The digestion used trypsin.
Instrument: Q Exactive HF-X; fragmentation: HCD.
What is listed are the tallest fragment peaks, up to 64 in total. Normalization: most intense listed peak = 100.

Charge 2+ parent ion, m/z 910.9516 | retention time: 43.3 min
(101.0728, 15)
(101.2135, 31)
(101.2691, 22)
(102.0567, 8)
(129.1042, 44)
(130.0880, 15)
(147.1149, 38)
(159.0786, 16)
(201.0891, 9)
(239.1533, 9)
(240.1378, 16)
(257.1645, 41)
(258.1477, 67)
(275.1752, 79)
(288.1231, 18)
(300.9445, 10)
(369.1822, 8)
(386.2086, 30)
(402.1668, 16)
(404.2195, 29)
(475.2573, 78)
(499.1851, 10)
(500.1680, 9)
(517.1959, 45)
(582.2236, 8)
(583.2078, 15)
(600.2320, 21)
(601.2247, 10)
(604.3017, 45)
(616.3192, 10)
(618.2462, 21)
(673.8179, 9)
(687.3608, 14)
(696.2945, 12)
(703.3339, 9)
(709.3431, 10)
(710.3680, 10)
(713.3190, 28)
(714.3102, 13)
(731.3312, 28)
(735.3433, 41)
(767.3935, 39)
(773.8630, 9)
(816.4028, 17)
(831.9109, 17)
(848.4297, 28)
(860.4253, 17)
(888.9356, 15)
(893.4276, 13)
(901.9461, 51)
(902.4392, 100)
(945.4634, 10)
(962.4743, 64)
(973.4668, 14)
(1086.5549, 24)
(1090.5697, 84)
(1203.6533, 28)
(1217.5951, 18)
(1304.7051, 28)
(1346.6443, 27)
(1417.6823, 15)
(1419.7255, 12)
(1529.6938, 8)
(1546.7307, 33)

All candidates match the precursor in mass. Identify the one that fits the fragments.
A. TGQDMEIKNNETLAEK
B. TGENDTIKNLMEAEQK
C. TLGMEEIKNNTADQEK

B

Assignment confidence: very strong
Fragment annotation: 101.0728 (imm(Q)), 102.0567 (imm(E)), 129.1042 (y1-H2O), 130.0880 (y1-NH3), 147.1149 (y1), 159.0786 (b2), 201.0891 (int EA), 257.1645 (y2-H2O), 258.1477 (y2-NH3), 275.1752 (y2), 288.1231 (b3), 386.2086 (y3-H2O), 402.1668 (b4), 404.2195 (y3), 475.2573 (y4), 499.1851 (b5-H2O), 500.1680 (b5-NH3), 517.1959 (b5), 600.2320 (b6-H2O), 604.3017 (y5), 618.2462 (b6), 703.3339 (a7), 709.3431 (b13 2+), 710.3680 (y12 2+), 713.3190 (b7-H2O), 714.3102 (b7-NH3), 731.3312 (b7), 735.3433 (y6), 767.3935 (y13 2+), 773.8630 (b14 2+), 831.9109 (y14 2+), 848.4297 (y7), 860.4253 (y15 2+), 901.9461 (precursor-H2O 2+), 902.4392 (precursor-NH3 2+), 962.4743 (y8), 973.4668 (b9), 1086.5549 (b10), 1090.5697 (y9), 1203.6533 (y10), 1217.5951 (b11), 1304.7051 (y11), 1346.6443 (b12), 1417.6823 (b13), 1419.7255 (y12), 1529.6938 (b14-NH3), 1546.7307 (b14)